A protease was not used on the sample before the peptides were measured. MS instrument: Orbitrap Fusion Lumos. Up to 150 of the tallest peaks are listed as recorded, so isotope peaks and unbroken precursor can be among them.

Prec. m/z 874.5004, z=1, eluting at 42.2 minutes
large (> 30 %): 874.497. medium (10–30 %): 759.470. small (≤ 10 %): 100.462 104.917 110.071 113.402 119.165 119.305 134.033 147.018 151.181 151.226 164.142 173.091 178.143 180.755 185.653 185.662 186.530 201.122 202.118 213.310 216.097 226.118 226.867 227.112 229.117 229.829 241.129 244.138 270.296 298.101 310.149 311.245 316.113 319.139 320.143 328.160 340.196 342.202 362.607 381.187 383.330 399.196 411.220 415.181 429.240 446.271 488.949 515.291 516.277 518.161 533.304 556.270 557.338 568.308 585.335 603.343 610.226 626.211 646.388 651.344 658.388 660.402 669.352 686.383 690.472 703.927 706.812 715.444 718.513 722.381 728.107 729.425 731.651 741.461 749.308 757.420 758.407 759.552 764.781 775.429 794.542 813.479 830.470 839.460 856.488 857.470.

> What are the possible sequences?
DLISRTAV
Estimated confidence: good, 90%
Alternative assignments: DLLSRTAV, speculative, 10%
The I/L forms fit the peaks equally well.

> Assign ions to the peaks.
ion	m/z
internal-TA	173.091
a2	201.122
b2	229.117
internal-SR	244.138
b3	342.202
b4-H2O	411.220
y4	446.271
y5-H2O	515.291
y5-NH3	516.277
y5	533.304
a5	557.338
b5-NH3	568.308
b5	585.335
y6	646.388
a6	658.388
b6-NH3	669.352
b6	686.383
a7	729.425
y7-H2O	741.461
b7	757.420
y7	759.470
precursor-H2O	856.488
precursor-NH3	857.470
precursor	874.497

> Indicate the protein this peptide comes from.
Splicing factor 3B subunit 1 (SF3B1, O75533), residues 953 to 960; it is shared, with other genes numbering 1.